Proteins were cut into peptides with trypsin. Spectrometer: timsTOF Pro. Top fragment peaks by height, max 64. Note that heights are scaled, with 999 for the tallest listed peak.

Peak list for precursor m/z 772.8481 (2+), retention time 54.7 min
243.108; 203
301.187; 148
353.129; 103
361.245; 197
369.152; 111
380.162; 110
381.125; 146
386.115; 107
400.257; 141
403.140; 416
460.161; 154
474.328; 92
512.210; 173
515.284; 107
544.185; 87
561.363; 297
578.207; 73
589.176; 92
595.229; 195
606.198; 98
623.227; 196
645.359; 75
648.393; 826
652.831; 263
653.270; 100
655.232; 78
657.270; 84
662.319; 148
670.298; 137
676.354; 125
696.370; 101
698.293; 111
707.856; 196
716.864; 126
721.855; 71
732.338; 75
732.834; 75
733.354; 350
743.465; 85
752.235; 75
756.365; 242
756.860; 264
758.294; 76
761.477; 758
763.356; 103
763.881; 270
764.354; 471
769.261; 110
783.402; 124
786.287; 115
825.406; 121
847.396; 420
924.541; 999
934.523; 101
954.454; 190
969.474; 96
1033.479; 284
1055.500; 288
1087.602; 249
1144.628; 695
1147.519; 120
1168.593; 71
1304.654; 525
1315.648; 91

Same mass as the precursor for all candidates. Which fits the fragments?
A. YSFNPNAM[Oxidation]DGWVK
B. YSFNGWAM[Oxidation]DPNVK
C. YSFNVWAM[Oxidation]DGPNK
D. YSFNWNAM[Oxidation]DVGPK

Option D.

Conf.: high
Annotated peaks:
847.396: y8
733.354: y7
1033.479: y9
512.210: b4
301.187: y3
662.319: y6
400.257: y4
670.298: a5
783.402: y8-64
1147.519: y10
698.293: b5
380.162: b3-18
515.284: y5
969.474: y9-64